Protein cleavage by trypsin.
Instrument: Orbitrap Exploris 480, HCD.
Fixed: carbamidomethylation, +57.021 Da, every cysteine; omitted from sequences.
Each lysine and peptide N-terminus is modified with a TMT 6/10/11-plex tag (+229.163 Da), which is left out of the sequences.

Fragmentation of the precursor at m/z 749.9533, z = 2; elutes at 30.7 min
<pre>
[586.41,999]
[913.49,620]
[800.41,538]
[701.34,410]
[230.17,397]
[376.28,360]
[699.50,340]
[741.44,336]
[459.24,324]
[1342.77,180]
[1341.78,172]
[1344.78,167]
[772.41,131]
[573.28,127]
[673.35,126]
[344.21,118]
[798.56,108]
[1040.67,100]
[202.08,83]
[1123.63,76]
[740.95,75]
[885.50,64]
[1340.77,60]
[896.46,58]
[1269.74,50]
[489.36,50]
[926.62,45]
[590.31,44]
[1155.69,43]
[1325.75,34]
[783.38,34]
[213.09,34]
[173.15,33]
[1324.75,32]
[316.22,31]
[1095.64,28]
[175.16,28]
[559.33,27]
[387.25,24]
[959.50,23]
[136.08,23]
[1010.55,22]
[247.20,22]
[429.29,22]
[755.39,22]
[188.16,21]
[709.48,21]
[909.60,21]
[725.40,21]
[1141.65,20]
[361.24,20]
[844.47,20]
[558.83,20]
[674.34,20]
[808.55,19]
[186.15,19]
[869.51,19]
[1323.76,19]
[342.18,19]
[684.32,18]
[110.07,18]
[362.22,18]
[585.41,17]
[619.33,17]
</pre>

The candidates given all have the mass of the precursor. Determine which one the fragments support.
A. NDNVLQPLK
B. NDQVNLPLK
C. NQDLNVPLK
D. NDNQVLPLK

D, peptide NDNQVLPLK. b and y ions matched: 12 for A, 12 for B, 8 for C and 16 for D.

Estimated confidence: high, 99%
Peaks accounted for: tag ion (230.17); a1 (316.22); internal-NQV (342.18); b1 (344.21); y1 (376.28); b2 (459.24); y2 (489.36); b3 (573.28); y3 (586.41); a4 (673.35); b4-17 (684.32); y4 (699.50); b4 (701.34); prec-18^2 (740.95); prec-17^2 (741.44); a5 (772.41); b5-17 (783.38); y5 (798.56); b5 (800.41); a6 (885.50); b6-17 (896.46); y6-17 (909.60); b6 (913.49); y6 (926.62); b7 (1010.55); y7 (1040.67); a8 (1095.64); b8 (1123.63); y8 (1155.69)